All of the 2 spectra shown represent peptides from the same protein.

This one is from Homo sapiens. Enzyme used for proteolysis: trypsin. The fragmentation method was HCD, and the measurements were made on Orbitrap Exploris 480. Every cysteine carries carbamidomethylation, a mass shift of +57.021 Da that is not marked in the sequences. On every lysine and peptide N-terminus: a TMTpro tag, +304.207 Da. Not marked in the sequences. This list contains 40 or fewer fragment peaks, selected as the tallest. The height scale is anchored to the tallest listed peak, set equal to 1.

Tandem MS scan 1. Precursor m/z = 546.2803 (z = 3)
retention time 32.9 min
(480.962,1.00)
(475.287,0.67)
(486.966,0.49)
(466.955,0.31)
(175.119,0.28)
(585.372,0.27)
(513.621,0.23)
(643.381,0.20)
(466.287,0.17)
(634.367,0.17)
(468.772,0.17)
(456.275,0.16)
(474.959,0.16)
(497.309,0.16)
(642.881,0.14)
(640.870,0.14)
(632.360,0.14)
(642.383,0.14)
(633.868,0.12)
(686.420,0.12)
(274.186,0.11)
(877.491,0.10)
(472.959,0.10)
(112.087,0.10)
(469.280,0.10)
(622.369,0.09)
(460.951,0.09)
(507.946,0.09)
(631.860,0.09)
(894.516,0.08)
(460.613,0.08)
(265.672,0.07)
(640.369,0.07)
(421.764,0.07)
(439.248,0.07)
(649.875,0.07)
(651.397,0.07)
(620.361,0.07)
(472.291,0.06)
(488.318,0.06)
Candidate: S(+79.97)RS(+79.97)RTPLISR - 0.95
Annotation: 175.119: y1+ | 585.372: y5+ | 513.621: precursor-H3PO4+++ | 456.275: y8-H3PO4++ | 686.420: y6+ | 112.087: imm. R-NH3 | 265.672: b2-H3PO4++ | 421.764: y7++ | 488.318: y4+

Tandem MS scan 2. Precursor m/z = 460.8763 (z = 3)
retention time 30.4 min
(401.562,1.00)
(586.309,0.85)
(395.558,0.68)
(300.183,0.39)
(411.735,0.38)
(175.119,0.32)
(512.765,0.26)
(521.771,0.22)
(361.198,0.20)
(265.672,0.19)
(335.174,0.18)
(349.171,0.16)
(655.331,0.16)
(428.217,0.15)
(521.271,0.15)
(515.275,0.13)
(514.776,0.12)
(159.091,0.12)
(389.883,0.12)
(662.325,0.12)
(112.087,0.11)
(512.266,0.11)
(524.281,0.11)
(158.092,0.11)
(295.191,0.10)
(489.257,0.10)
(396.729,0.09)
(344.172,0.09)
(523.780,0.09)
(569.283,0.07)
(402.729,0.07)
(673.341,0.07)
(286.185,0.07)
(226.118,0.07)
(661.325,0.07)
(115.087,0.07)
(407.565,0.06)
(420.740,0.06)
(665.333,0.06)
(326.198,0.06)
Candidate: S(+79.97)RS(+79.97)PQWR - 0.99
Annotation: 586.309: y4+ | 175.119: y1+ | 361.198: y2+ | 265.672: b2-H3PO4++ | 349.171: b3-H3PO4++ | 655.331: y5-H3PO4+ | 428.217: precursor-H3PO4+++ | 159.091: imm. W | 112.087: imm. R-NH3 | 158.092: y1-NH3+ | 489.257: y3+ | 344.172: y2-NH3+ | 569.283: y4-NH3+

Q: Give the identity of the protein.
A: Serine/arginine repetitive matrix protein 2 (SRRM2, Q9UQ35).